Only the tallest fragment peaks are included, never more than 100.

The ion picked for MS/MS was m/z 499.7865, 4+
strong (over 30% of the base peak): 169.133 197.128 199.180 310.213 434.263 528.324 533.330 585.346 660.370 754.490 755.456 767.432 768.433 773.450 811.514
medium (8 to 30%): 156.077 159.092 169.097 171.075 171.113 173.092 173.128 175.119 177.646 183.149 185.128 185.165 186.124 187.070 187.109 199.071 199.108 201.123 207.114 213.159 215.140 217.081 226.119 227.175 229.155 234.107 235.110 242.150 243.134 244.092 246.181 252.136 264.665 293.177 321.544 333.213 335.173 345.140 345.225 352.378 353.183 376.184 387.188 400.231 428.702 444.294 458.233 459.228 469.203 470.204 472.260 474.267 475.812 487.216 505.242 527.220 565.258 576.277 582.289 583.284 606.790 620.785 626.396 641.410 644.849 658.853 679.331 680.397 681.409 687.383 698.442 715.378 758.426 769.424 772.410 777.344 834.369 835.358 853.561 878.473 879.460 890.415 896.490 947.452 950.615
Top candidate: AGK(cam)FDEEIVPVLIPQRK - long shot or (cam)-AGKFDEEIVPVLIPQRK - long shot
Too few site-determining ions to place the modification firmly.
Measured neutral mass: 1995.117 Da
Annotated peaks (best match): 264.665 -> y4^2; 475.812 -> y8^2; 528.324 -> y4; 576.277 -> b5; 641.410 -> y5; 754.490 -> y6; 768.433 -> y13^2; 834.369 -> b7; 853.561 -> y7; 947.452 -> b8; 950.615 -> y8

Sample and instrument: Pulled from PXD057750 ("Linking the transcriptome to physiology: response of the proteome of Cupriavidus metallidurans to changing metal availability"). Taxon: Cupriavidus metallidurans CH34. Experimental condition: medium: Tris-buffered mineral salt medium with sodium gluconate. Proteins were cut into peptides with trypsin. How were the spectra acquired? On Orbitrap Exploris 480, using HCD.